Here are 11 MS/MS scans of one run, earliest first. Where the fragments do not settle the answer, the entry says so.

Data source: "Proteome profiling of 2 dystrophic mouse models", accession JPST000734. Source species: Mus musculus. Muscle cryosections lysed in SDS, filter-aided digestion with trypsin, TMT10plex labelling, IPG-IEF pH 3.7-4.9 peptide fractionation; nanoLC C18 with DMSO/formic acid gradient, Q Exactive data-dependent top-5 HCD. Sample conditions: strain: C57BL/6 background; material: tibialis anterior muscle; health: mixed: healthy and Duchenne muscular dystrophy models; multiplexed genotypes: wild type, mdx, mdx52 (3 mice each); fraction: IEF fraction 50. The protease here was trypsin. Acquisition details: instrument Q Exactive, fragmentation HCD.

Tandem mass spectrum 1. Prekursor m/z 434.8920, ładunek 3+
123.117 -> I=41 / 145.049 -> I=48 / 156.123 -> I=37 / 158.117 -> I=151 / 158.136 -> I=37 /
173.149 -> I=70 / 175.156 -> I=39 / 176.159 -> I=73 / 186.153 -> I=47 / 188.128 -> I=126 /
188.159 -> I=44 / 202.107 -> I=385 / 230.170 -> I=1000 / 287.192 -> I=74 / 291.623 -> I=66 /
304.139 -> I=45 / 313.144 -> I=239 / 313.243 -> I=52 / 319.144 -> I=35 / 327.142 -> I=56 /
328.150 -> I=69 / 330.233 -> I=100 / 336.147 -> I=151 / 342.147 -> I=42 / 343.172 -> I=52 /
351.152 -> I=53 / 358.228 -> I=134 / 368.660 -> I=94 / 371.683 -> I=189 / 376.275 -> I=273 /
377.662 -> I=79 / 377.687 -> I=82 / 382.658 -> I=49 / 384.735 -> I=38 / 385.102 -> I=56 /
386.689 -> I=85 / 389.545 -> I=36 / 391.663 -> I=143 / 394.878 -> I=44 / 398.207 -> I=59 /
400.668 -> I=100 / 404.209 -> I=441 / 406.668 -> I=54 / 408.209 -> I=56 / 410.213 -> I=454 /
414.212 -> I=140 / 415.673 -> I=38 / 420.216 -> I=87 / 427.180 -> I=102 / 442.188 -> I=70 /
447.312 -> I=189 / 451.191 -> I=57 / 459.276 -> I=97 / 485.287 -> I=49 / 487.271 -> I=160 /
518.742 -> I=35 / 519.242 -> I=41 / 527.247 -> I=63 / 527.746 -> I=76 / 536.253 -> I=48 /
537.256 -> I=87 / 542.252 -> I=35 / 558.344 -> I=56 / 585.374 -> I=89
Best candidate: [TMT6plex]-TAESAEAK[TMT6plex] and a calcium ion in place of two protons (+37.947 Da), position not fixed by the fragments (0.35)
Measured neutral mass: 1301.654 Da
Ions assigned: tag ion = 230.170, y4++ = 343.172, y1 = 376.275, y5-H2O++ = 377.687, y5++ = 386.689, y2 = 447.312

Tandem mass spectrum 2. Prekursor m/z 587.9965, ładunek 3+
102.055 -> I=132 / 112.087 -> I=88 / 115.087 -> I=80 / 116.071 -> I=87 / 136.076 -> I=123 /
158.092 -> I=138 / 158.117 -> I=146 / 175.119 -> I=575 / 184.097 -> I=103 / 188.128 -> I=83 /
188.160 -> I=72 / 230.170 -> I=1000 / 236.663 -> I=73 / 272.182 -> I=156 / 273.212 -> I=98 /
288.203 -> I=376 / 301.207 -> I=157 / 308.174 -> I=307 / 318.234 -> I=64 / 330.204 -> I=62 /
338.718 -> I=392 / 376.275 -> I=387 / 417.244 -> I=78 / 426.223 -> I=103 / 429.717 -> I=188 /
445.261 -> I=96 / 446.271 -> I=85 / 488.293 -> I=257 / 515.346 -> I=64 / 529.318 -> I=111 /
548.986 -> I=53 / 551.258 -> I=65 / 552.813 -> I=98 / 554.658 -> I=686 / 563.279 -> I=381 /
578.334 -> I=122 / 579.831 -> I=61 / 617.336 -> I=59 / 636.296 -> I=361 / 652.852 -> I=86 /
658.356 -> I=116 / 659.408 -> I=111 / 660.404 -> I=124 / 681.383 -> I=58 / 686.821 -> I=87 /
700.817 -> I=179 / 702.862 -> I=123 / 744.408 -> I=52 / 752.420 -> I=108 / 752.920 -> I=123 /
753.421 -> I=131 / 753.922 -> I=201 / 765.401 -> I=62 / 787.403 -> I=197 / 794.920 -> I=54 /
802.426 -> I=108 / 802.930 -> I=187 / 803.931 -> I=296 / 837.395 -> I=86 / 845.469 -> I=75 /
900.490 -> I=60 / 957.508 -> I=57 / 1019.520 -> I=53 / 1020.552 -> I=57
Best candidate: [TMT6plex]-AK[Succinyl]EELGEGSRK[TMT6plex] (0.90)
Modified residues: a TMT 6/10/11-plex tag on the N-terminus, succinylation on K2 and a TMT 6/10/11-plex tag on K11 | Cleavages seen: 8 of 10 | Measured neutral mass: 1760.968 Da
Ions assigned: Imm-E = 102.055, Imm-R-NH3 = 112.087, tag ion = 230.170, a1 = 273.212, b1 = 301.207, y4-NH3++ = 330.204, y4++ = 338.718, y1 = 376.275, y7++ = 488.293, y2-NH3 = 515.346, b2 = 529.318, y8++ = 552.813, b8-H2O++ = 563.279, y9++ = 617.336, b3 = 658.356, y4-NH3 = 659.408, b4 = 787.403, y6-NH3 = 845.469, b5 = 900.490, b6 = 957.508

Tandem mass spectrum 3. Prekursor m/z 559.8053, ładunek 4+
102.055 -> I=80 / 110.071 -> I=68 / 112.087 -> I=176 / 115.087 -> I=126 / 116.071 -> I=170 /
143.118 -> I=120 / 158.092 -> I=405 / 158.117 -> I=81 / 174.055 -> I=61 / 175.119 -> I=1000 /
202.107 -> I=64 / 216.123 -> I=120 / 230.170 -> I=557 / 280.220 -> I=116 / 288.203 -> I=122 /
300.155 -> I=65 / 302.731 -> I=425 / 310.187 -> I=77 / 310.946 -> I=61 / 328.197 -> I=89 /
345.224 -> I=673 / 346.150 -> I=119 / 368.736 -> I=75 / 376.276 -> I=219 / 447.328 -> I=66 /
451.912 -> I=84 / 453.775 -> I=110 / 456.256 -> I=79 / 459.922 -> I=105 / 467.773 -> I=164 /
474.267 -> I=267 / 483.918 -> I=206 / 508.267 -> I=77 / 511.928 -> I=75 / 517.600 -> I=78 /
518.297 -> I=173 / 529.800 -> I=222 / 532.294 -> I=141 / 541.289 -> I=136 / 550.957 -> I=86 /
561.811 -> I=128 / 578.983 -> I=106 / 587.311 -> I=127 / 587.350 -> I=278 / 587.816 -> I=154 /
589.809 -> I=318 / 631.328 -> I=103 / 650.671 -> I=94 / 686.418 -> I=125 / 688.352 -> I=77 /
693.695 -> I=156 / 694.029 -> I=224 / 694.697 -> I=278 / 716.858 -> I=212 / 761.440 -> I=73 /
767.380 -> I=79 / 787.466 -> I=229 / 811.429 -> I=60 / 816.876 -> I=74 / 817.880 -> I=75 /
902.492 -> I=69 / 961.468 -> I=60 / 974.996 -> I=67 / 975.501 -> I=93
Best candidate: [TMT6plex]-K[TMT6plex]W[Dioxidation]EEDRDTVIEGLR (0.90)
Modified residues: a TMT 6/10/11-plex tag on the N-terminus, a TMT 6/10/11-plex tag on K1 and dioxidation on W2 | Cleavages seen: 11 of 13 | Measured neutral mass: 2235.192 Da
Ions assigned: Imm-E = 102.055, Imm-R-NH3 = 112.087, y1-NH3 = 158.092, y1 = 175.119, tag ion = 230.170, y2 = 288.203, int. IEG = 300.155, y3-NH3 = 328.197, y3 = 345.224, y4-H2O = 456.256, b3++ = 467.773, y4 = 474.267, b7+++ = 483.918, b8+++ = 517.600, y9++ = 529.800, b4++ = 532.294, y10++ = 587.311, y5 = 587.350, y10++ isotope = 587.816, b5++ = 589.809, b11+++ = 631.328, y6 = 686.418, b7-NH3++ = 716.858, b8-NH3++ = 767.380, y7 = 787.466, y13-NH3++ = 816.876, y8 = 902.492, b12++ = 974.996, b12++ isotope = 975.501

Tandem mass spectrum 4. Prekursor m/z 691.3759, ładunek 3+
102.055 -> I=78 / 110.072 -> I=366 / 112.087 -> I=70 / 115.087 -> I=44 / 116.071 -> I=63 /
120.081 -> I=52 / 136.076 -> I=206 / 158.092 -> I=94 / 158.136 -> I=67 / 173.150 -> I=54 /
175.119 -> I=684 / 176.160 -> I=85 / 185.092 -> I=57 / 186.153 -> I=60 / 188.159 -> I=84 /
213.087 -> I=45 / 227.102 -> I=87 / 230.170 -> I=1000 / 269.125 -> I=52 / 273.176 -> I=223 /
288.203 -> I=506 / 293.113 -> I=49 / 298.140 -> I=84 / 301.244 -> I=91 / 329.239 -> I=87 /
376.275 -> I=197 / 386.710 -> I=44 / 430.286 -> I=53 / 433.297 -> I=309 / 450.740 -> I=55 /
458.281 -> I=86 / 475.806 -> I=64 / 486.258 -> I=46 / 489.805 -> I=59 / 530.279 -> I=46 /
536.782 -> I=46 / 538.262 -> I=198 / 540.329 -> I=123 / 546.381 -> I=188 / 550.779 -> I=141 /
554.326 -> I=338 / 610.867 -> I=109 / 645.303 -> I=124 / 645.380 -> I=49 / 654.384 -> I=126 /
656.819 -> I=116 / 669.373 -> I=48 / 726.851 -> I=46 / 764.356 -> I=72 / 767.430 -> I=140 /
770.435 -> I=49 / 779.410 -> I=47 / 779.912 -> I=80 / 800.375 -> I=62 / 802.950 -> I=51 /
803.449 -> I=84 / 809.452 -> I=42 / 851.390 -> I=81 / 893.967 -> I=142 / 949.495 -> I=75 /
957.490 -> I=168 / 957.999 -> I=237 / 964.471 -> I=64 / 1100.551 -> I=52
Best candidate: [TMT6plex]-VEK[TMT6plex]YEISPEAYER via the M+1 peak (0.99)
Modified residues: a TMT 6/10/11-plex tag on the N-terminus and a TMT 6/10/11-plex tag on K3 | Cleavages seen: 9 of 12 | Measured neutral mass: 2071.106 Da (M+1 peak)
Ions assigned: Imm-E = 102.055, Imm-R-NH3 = 112.087, Imm-Y = 136.076, y1-NH3 = 158.092, y1 = 175.119, tag ion = 230.170, int. PEA = 298.140, a1 = 301.244, b1 = 329.239, a2 = 430.286, b2 = 458.281, b4++ = 489.805, y4 = 538.262, b5++ = 554.326, b6++ = 610.867, b7-H2O++ = 645.380, b7++ = 654.384, y6 = 764.356, b9++ = 767.430, int. EK[TMT6plex]YE = 779.410, b10++ = 802.950, b10++ isotope = 803.449, y7 = 851.390, y8 = 964.471

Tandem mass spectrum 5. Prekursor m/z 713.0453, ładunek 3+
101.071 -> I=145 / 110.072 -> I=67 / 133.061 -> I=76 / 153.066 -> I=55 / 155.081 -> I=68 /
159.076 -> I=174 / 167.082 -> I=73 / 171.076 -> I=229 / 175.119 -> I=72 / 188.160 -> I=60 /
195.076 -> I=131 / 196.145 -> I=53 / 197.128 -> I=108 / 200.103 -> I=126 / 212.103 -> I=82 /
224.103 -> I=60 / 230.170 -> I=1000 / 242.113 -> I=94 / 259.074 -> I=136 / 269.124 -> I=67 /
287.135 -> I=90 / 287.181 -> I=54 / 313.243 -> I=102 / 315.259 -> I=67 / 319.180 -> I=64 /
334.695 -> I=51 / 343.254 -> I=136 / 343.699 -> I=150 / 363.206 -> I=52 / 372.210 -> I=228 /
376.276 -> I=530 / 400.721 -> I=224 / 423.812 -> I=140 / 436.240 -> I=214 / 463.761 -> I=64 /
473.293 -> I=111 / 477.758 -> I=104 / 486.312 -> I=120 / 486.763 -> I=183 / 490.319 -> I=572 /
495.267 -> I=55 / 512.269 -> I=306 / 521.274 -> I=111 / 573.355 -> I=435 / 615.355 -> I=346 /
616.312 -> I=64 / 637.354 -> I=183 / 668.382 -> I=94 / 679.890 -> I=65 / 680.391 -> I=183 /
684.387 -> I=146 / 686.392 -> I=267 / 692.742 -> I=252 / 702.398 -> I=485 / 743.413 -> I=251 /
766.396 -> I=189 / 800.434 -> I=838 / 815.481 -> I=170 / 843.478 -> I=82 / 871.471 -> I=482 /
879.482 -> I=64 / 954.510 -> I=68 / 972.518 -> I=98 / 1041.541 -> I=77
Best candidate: [TMT6plex]-LE[Methyl]EAGGATSAQIEM[Oxidation]NK[TMT6plex] (0.85)
Modified residues: a TMT 6/10/11-plex tag on the N-terminus, methylation on E2, oxidation on M14 and a TMT 6/10/11-plex tag on K16 | Cleavages seen: 13 of 15 | Measured neutral mass: 2136.114 Da
Ions assigned: Imm-Q = 101.071, int. SA = 159.076, int. AQ = 200.103, tag ion = 230.170, int. SAQ-H2O = 269.124, int. SAQ = 287.135, y3-CH4SO++ = 287.181, a1 = 315.259, y3++ = 319.180, b1 = 343.254, y1 = 376.276, y2-NH3 = 473.293, b2 = 486.312, y2 = 490.319, y6-H2O++ = 495.267, y3-CH4SO = 573.355, b3 = 615.355, y3 = 637.354, b4-H2O = 668.382, b4 = 686.392, y4-CH4SO = 702.398, b5 = 743.413, y4 = 766.396, b6 = 800.434, y5-CH4SO = 815.481, a7 = 843.478, b7 = 871.471, y5 = 879.482, b8-H2O = 954.510, b8 = 972.518, b9-H2O = 1041.541

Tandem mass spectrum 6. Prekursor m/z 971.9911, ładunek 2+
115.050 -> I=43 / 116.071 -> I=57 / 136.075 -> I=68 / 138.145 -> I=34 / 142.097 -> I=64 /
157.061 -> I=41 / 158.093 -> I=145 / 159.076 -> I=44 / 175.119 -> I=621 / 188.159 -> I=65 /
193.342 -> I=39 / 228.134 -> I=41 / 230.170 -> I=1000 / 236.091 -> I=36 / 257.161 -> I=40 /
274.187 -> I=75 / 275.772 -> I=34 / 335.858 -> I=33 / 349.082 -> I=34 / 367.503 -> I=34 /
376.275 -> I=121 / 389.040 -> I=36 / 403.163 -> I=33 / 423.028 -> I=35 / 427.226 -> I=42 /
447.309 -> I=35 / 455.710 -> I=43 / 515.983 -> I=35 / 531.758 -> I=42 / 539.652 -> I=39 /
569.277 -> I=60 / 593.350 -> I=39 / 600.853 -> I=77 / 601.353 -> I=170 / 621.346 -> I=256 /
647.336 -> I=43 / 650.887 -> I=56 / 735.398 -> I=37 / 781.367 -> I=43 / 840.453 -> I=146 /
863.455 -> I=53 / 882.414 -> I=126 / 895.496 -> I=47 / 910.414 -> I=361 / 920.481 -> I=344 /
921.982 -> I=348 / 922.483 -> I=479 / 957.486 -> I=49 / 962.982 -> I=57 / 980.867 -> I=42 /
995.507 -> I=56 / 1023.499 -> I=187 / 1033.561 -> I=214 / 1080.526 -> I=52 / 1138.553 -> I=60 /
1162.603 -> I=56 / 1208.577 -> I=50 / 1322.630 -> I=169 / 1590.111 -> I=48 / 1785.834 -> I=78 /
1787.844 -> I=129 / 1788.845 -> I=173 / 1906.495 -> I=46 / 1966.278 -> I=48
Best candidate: [TMT6plex]-YK[Succinyl]C[Carbamidomethyl]EIGGASSSSIVR (0.90)
Modified residues: a TMT 6/10/11-plex tag on the N-terminus, succinylation on K2 and carbamidomethylation on C3 | Cleavages seen: 9 of 14 | Measured neutral mass: 1941.968 Da
Ions assigned: int. GG = 115.050, Imm-Y = 136.075, y1-NH3 = 158.093, int. AS = 159.076, y1 = 175.119, int. IGG = 228.134, tag ion = 230.170, y2-NH3 = 257.161, y2 = 274.187, int. C[Carbamidomethyl]EI = 403.163, b7++ = 569.277, a2 = 593.350, b2 = 621.346, y7 = 735.398, b3 = 781.367, y9 = 863.455, b4 = 910.414, y10 = 920.481, parent-H2O++ = 962.982, a5 = 995.507, b5 = 1023.499, y11 = 1033.561, b6 = 1080.526, y12 = 1162.603, b8 = 1208.577, y13 = 1322.630

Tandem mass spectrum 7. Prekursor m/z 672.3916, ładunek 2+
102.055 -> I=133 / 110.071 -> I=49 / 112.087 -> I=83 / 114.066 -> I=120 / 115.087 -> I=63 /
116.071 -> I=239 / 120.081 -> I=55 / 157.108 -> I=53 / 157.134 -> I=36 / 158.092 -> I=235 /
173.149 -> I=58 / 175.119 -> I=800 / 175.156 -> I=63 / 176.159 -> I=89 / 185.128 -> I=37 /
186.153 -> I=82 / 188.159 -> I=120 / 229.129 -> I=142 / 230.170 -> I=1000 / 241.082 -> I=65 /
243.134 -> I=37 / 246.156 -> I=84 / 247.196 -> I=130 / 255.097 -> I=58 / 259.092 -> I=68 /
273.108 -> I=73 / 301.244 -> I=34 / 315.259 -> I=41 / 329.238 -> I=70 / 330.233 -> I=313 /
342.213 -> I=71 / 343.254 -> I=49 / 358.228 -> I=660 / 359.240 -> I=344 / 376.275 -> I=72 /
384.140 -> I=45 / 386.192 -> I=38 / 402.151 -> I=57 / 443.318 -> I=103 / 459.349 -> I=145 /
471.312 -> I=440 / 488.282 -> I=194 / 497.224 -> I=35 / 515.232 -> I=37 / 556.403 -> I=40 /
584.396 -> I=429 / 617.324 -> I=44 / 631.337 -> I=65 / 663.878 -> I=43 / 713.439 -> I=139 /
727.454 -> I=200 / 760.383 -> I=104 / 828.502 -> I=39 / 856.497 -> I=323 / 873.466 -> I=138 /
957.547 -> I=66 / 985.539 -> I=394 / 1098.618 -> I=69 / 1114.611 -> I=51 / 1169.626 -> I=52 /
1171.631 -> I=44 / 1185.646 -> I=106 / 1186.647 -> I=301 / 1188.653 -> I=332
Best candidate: [TMT6plex]-QLLE[Methyl]EELAR (0.55) / [TMT6plex]-QLLEE[Methyl]ELAR (0.35)
The fragments leave the site open.
Measured neutral mass: 1342.769 Da
Ions assigned, taking the likeliest candidate: Imm-E = 102.055, Imm-R-NH3 = 112.087, y1-H2O = 157.108, int. LA-CO = 157.134, y1-NH3 = 158.092, y1 = 175.119, int. LA = 185.128, y2-NH3 = 229.129, tag ion = 230.170, int. EE-H2O = 241.082, int. EL = 243.134, y2 = 246.156, int. E[Methyl]E-H2O = 255.097, int. EE = 259.092, int. E[Methyl]E = 273.108, a1 = 330.233, y3-NH3 = 342.213, b1 = 358.228, y3 = 359.240, int. E[Methyl]EE-H2O = 384.140, int. LE[Methyl]E = 386.192, int. E[Methyl]EE = 402.151, a2 = 443.318, b2 = 471.312, y4 = 488.282, int. LE[Methyl]EE = 515.232, a3 = 556.403, b3 = 584.396, y5 = 617.324, parent-NH3++ = 663.878, b4 = 727.454, y6 = 760.383, a5 = 828.502, b5 = 856.497, y7 = 873.466, a6 = 957.547, b6 = 985.539, b7 = 1098.618

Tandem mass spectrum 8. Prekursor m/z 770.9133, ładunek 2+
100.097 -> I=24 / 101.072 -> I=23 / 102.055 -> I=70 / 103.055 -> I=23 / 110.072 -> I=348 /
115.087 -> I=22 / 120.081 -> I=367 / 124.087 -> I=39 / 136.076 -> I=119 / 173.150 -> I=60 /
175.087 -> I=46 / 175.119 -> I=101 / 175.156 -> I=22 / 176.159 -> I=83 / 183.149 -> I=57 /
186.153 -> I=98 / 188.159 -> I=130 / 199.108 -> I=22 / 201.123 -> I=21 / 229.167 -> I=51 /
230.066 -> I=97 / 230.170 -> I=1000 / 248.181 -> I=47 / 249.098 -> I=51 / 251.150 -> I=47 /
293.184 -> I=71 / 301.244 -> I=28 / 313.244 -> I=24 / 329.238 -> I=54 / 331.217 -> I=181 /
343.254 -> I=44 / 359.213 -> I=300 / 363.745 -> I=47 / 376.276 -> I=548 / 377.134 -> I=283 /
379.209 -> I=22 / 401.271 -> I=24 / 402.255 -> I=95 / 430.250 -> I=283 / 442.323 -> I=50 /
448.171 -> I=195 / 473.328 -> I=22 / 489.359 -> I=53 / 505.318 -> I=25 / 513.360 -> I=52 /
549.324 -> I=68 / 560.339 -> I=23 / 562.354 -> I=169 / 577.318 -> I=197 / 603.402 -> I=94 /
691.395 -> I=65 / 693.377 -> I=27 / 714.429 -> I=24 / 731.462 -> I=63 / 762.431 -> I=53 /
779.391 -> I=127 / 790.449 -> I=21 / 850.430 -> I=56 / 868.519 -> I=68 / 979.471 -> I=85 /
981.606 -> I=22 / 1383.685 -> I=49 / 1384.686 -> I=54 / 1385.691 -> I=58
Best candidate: [TMT6plex]-EAFW[Oxidation]AEWK[TMT6plex] (0.90)
Modified residues: a TMT 6/10/11-plex tag on the N-terminus, oxidation on W4 and a TMT 6/10/11-plex tag on K8 | Cleavages seen: 7 of 7 | Measured neutral mass: 1539.812 Da
Ions assigned: Imm-E = 102.055, Imm-F = 120.081, tag ion = 230.170, a1 = 331.217, b1 = 359.213, y1 = 376.276, a2 = 402.255, b2 = 430.250, a3 = 549.324, y2 = 562.354, b3 = 577.318, y3 = 691.395, y4 = 762.431, b4 = 779.391, b5 = 850.430, b6 = 979.471

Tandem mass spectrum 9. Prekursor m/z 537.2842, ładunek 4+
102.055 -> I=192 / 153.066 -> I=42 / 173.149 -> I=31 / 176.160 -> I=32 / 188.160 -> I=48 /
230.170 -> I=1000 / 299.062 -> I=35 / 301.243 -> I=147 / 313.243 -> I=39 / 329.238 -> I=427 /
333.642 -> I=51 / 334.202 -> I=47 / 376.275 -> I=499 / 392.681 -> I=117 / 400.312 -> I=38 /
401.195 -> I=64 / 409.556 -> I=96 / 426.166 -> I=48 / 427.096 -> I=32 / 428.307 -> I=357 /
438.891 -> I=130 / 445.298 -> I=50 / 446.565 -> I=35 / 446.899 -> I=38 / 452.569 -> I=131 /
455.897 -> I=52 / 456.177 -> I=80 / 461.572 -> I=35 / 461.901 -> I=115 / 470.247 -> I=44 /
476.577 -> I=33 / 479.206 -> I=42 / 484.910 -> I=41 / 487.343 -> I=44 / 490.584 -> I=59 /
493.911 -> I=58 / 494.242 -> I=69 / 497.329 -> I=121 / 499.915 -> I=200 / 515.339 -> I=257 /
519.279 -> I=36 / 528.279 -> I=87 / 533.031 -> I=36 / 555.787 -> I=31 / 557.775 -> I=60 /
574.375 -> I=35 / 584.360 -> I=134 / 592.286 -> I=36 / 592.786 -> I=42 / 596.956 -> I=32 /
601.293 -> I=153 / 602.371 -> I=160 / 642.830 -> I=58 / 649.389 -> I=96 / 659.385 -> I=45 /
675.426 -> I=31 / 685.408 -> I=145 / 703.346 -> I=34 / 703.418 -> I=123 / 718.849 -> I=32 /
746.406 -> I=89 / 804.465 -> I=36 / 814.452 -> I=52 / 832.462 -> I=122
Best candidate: [TMT6plex]-VVSSTELSALENIC[Carbamidomethyl]K[TMT6plex] with a calcium ion in place of two protons (+37.947 Da); the site is not settled (0.90)
Measured neutral mass: 2145.108 Da
Ions assigned: Imm-E = 102.055, tag ion = 230.170, a1 = 301.243, b1 = 329.238, y1 = 376.275, a2 = 400.312, b2 = 428.307, a3 = 487.343, b3-H2O = 497.329, b3 = 515.339, y2-NH3 = 519.279, parent-NH3++++ = 533.031, y7++ = 557.775, a4 = 574.375, b4-H2O = 584.360, y8-H2O++ = 592.286, y8-H2O++ isotope = 592.786, y8++ = 601.293, b4 = 602.371, y3 = 649.389, a5 = 675.426, b5-H2O = 685.408, b5 = 703.418, y4-NH3 = 746.406, a6 = 804.465, b6-H2O = 814.452, b6 = 832.462

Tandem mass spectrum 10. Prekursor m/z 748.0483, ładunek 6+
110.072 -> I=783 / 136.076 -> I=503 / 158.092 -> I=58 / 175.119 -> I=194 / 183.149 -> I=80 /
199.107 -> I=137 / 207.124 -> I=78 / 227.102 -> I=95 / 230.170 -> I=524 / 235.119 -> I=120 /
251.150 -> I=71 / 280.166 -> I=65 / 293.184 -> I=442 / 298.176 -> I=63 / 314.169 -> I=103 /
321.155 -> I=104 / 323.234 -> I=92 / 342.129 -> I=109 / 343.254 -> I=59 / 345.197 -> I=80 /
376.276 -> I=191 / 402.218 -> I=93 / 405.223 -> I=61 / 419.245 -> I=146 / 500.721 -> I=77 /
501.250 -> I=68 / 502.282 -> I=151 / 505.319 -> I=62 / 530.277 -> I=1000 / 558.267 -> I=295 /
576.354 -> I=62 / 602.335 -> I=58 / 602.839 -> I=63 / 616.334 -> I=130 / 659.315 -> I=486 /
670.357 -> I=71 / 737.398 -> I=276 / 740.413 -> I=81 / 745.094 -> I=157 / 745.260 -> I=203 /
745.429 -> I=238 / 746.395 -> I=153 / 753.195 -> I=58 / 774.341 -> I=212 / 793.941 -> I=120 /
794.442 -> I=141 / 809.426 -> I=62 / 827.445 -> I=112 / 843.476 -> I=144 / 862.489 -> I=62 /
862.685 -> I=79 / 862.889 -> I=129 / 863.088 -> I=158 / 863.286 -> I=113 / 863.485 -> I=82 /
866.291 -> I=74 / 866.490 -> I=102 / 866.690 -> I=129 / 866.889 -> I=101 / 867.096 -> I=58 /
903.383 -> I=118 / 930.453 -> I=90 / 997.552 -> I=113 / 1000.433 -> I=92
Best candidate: [TMT6plex]-DGQPLSLGPHIEIVHEGLDYYALHIRDTLPEDTGYYR via the M+1 peak (0.99)
Modified residues: a TMT 6/10/11-plex tag on the N-terminus | Cleavages seen: 19 of 36 | Measured neutral mass: 4482.246 Da (M+1 peak)
Ions assigned: Imm-H = 110.072, Imm-Y = 136.076, y1-NH3 = 158.092, y1 = 175.119, int. PE-CO = 199.107, int. PH-CO = 207.124, int. PE = 227.102, tag ion = 230.170, int. PH = 235.119, int. HI = 251.150, int. PLS-H2O = 280.166, int. PLS = 298.176, y2-NH3 = 321.155, int. PED = 342.129, b1 = 345.197, b2 = 402.218, int. LGPH = 405.223, y8++ = 500.721, y3 = 501.250, a3 = 502.282, b3 = 530.277, y4 = 558.267, b10++ = 616.334, y5 = 659.315, b17+++ = 670.357, b12++ = 737.398, b5 = 740.413, b19+++ = 746.395, y6 = 774.341, b13++ = 793.941, b13++ isotope = 794.442, b6 = 827.445, b14++ = 843.476, y7 = 903.383, b8 = 997.552, y8 = 1000.433

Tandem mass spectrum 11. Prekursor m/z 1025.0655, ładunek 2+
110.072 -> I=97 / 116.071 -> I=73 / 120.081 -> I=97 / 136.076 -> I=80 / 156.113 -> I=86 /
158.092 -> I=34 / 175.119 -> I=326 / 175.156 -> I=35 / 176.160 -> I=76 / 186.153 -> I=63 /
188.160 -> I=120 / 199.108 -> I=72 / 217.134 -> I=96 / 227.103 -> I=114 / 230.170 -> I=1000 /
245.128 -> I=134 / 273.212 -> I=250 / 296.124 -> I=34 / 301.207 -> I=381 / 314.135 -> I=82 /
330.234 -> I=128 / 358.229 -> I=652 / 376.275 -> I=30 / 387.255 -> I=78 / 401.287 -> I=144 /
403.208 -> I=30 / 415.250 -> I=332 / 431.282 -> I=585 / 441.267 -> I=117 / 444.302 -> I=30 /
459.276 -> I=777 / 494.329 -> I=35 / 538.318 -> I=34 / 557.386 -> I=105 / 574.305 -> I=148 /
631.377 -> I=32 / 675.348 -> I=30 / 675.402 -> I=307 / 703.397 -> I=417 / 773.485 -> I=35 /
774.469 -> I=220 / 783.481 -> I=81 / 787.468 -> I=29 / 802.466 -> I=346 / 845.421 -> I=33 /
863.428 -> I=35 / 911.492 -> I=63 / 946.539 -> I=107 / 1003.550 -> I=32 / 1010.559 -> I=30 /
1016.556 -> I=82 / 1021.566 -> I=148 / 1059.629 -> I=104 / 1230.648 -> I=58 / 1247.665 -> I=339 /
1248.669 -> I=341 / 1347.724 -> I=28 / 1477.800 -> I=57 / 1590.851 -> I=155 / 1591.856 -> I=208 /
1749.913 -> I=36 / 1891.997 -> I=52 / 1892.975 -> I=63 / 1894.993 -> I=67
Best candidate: [TMT6plex]-AGTPFVPESFSGLELLR (0.99)
Modified residues: a TMT 6/10/11-plex tag on the N-terminus | Cleavages seen: 9 of 16 | Measured neutral mass: 2048.116 Da
Ions assigned: Imm-F = 120.081, y1-NH3 = 158.092, y1 = 175.119, int. TP = 199.108, int. PF-CO = 217.134, int. PE = 227.103, tag ion = 230.170, int. PF = 245.128, a1 = 273.212, int. PES-H2O = 296.124, b1 = 301.207, int. PES = 314.135, a2 = 330.234, b2 = 358.229, y3 = 401.287, a3 = 431.282, b3-H2O = 441.267, b3 = 459.276, b4-H2O = 538.318, a5 = 675.402, b5 = 703.397, a6 = 774.469, y7 = 787.468, b6 = 802.466, y9-H2O = 1003.550, b8-H2O = 1010.559, parent-NH3++ = 1016.556, y9 = 1021.566, y11 = 1247.665, y11 isotope = 1248.669, y14 = 1590.851, y14 isotope = 1591.856